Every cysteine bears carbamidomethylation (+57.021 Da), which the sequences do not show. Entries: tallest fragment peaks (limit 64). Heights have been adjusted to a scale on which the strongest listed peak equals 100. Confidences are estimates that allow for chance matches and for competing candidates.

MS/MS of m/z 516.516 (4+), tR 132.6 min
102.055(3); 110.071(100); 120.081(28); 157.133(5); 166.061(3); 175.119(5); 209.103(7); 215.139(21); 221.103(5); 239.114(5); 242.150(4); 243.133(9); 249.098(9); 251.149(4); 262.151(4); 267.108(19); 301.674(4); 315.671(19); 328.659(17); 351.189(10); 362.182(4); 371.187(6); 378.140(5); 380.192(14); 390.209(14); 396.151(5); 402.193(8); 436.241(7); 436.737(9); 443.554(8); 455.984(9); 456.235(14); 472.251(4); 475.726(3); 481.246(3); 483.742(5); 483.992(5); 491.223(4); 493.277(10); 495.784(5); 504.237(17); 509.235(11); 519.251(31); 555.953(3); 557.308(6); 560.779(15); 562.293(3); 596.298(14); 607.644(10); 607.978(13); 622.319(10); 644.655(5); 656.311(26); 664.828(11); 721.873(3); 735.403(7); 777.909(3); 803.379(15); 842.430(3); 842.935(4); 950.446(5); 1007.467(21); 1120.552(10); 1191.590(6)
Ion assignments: 175.119 -> y1; 262.151 -> y2; 390.209 -> y3; 519.251 -> y4; 656.311 -> y5; 328.659 -> y5²⁺; 803.379 -> y6; 402.193 -> y6²⁺; 950.446 -> y7; 475.726 -> y7²⁺; 1007.467 -> y8; 504.237 -> y8²⁺; 1120.552 -> y9; 560.779 -> y9²⁺; 1191.590 -> y10; 596.298 -> y10²⁺; 664.828 -> y11²⁺; 443.554 -> y11³⁺; 481.246 -> y12³⁺; 777.909 -> y13²⁺; 842.430 -> y14²⁺; 607.644 -> y15³⁺; 455.984 -> y15⁴⁺; 243.133 -> b2; 380.192 -> b3; 509.235 -> b4; 622.319 -> b5; 735.403 -> b6; 436.737 -> b7²⁺; 472.251 -> b8²⁺; 557.308 -> b10²⁺; 362.182 -> b3-H2O; 491.223 -> b4-H2O; 215.139 -> a2; 209.103 -> internal HA; 239.114 -> internal EH-CO; 242.150 -> internal ALG; 249.098 -> internal EH-H2O; 251.149 -> internal LH; 267.108 -> internal EH; 378.140 -> internal EHE-H2O; 396.151 -> internal EHE; 493.277 -> internal HEIL; 102.055 -> Imm-E; 110.071 -> Imm-H; 120.081 -> Imm-F; 456.235 -> y15⁴⁺+i; 607.978 -> y15³⁺+i; 842.935 -> y14²⁺+i
Proposed sequence: IEHEILHALGFFHEQSR
Estimated confidence: near certain, 99%
Alternative assignments: none
Mods: none; Chemical formula: C94H139N27O26; Calculated mass: 2062.0385 Da; Explained intensity: 87%; Bonds covered: 15 of 16; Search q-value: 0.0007; Protein match: Meprin A subunit alpha (Mep1a, P28825); Taxon: Mus musculus; Precursor neutral mass: 2062.035 Da; Cleavage: one end was not made by the enzyme

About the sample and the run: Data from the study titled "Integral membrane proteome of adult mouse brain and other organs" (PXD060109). Sampled organism(s): Mus musculus. Recorded for this sample: genotype: wild type; material: kidney; extract: integral membrane fraction (carbonate-extracted); time: adult. Proteolysis was carried out with trypsin.